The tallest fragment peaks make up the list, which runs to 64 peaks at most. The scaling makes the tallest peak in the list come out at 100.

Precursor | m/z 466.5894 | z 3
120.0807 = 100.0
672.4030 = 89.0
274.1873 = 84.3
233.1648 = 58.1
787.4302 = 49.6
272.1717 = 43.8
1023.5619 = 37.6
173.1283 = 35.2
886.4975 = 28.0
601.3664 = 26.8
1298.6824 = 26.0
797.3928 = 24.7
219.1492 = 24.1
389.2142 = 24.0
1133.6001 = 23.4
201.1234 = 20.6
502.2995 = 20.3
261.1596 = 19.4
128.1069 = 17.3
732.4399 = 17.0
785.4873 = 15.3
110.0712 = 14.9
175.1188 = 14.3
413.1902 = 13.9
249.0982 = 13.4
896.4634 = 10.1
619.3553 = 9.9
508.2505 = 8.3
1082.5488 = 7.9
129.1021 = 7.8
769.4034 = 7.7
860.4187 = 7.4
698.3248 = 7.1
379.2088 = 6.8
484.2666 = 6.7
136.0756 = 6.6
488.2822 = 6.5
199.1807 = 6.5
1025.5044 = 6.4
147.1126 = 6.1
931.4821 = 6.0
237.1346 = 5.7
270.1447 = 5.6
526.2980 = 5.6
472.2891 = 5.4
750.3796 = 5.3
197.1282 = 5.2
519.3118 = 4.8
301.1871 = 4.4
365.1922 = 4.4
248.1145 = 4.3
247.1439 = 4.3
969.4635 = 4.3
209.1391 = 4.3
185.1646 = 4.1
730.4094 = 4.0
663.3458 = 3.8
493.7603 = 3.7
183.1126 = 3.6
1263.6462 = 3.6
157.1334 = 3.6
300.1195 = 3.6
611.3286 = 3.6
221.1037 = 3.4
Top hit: VFQHVGEVIDVR (99%)
Calculated monoisotopic mass: 1396.7463 Da
Error: +0.1 ppm
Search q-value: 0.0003
Precursor neutral mass: 1396.746 Da
Residues the ladder does not order: none
Fragment assignments:
120.0807 = 100.0 = immonium F
672.4030 = 89.0 = ?
274.1873 = 84.3 = y2
233.1648 = 58.1 = ?
787.4302 = 49.6 = y7
272.1717 = 43.8 = ?
1023.5619 = 37.6 = y9
173.1283 = 35.2 = ?
886.4975 = 28.0 = y8
601.3664 = 26.8 = y5
1298.6824 = 26.0 = y11
797.3928 = 24.7 = b7
219.1492 = 24.1 = a2
389.2142 = 24.0 = y3
1133.6001 = 23.4 = y10-H2O
201.1234 = 20.6 = ?
502.2995 = 20.3 = y4
261.1596 = 19.4 = ?
128.1069 = 17.3 = ?
732.4399 = 17.0 = ?
785.4873 = 15.3 = ?
110.0712 = 14.9 = immonium H
175.1188 = 14.3 = y1
413.1902 = 13.9 = internal FQH
249.0982 = 13.4 = ?
896.4634 = 10.1 = b8
619.3553 = 9.9 = ?
508.2505 = 8.3 = ?
1082.5488 = 7.9 = ?
129.1021 = 7.8 = ?
769.4034 = 7.7 = a7
860.4187 = 7.4 = ?
698.3248 = 7.1 = ?
379.2088 = 6.8 = ?
484.2666 = 6.7 = ?
136.0756 = 6.6 = ?
488.2822 = 6.5 = ?
199.1807 = 6.5 = ?
1025.5044 = 6.4 = ?
147.1126 = 6.1 = ?
931.4821 = 6.0 = ?
237.1346 = 5.7 = internal HV
270.1447 = 5.6 = ?
526.2980 = 5.6 = ?
472.2891 = 5.4 = ?
750.3796 = 5.3 = ?
197.1282 = 5.2 = ?
519.3118 = 4.8 = ?
301.1871 = 4.4 = y5^2
365.1922 = 4.4 = internal QHV
248.1145 = 4.3 = ?
247.1439 = 4.3 = b2
969.4635 = 4.3 = ?
209.1391 = 4.3 = internal HV-CO
185.1646 = 4.1 = ?
730.4094 = 4.0 = y6
663.3458 = 3.8 = ?
493.7603 = 3.7 = ?
183.1126 = 3.6 = ?
1263.6462 = 3.6 = ?
157.1334 = 3.6 = ?
300.1195 = 3.6 = ?
611.3286 = 3.6 = b5
221.1037 = 3.4 = ?

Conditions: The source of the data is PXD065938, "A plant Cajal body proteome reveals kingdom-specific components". Derived from Nicotiana benthamiana. Sample conditions: material: leaf nuclear fractions and isolated Cajal bodies; extract: fluorescence-activated sorted nuclei and particles, crosslink reversed; method: label-free, Orbitrap Exploris 480, top20 HCD; pooled peak list. The protease here was trypsin. Where isotope peaks gave a fragment's charge, it was converted to its singly charged m/z.